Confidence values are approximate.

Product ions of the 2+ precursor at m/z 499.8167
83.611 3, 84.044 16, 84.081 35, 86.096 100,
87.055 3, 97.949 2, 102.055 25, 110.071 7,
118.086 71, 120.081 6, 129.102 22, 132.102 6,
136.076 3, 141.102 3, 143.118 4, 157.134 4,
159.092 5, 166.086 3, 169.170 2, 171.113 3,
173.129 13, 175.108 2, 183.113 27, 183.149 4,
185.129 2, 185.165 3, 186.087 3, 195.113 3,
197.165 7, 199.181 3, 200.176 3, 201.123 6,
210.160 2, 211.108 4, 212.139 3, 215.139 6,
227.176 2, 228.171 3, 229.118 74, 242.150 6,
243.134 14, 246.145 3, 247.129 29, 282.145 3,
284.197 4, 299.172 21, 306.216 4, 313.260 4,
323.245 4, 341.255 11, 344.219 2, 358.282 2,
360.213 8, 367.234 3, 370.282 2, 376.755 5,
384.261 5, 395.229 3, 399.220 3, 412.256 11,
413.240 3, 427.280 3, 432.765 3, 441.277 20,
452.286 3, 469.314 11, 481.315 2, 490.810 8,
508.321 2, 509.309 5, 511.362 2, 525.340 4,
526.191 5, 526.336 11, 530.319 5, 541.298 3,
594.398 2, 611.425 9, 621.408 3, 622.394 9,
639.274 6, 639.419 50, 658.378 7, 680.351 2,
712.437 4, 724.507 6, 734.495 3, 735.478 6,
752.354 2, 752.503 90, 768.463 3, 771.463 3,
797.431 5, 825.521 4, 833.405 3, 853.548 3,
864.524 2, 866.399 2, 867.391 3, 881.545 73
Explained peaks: 118.09 y1 +V | 247.13 y2 +E | 360.21 y3 +I | 530.32 y5 +GL | 658.38 y6 +Q | 771.46 y7 +L | 228.17 b2 +KV | 341.26 b3 +L | 469.31 b4 +Q | 526.34 b5 +G | 639.42 b6 +L | 752.50 b7 +I | 376.76 b7(2+) | 881.55 b8 +E | 441.28 b8(2+) | 229.12 y2-H2O | 210.16 b2-H2O | 323.25 b3-H2O | 452.29 b4-NH3 | 508.32 b5-H2O | 509.31 b5-NH3 | 621.41 b6-H2O | 622.39 b6-NH3 | 734.50 b7-H2O | 735.48 b7-NH3 | 864.52 b8-NH3 | 432.77 b8-NH3(2+) | 200.18 a2 | 313.26 a3 | 611.43 a6 | 724.51 a7 | 853.55 a8 | 490.81 prec-H2O(2+) | 143.12 int GL-CO | 171.11 int GL | 186.09 int QG | 199.18 int LI-CO | 215.14 int IE-CO | 227.18 int LI | 242.15 int LQ | 243.13 int IE | 284.20 int GLI | 299.17 int LQG | 412.26 int LQGL | 413.24 int GLIE | 84.04 immonium E-H2O | 84.08 immonium K-NH3 | 86.10 immonium L/I | 102.06 immonium E
What it could be:
1. KVLQGLIEV (0.99)
PTMs: none | Chemical formula: C46H83N11O13 | Calculated mass: 997.6172 Da | Precursor mass error: +1.7 ppm | Matched intensity: 78% | Backbone bonds with an ion: 7 of 8 | Source protein: Integrator complex subunit 1 (INTS1, Q8N201) | Location: 1543-1551 | Protein's organism: Homo sapiens | Measured neutral mass: 997.619 Da | Residues the ladder does not order: K1-V2

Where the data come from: The material is from Homo sapiens. The sample: run type: fraction series; strain: SK-N-MC expressing HLA-A*02:01; material: cells; health: Ewing sarcoma; treatment: interferon gamma; dose: 100 IU/mL; time: 24 h; extract: HLA class I peptides (bb7.2 immunoprecipitation); fraction: 5. The peptides were analyzed without enzymatic digestion. Acquired on Orbitrap Fusion with HCD.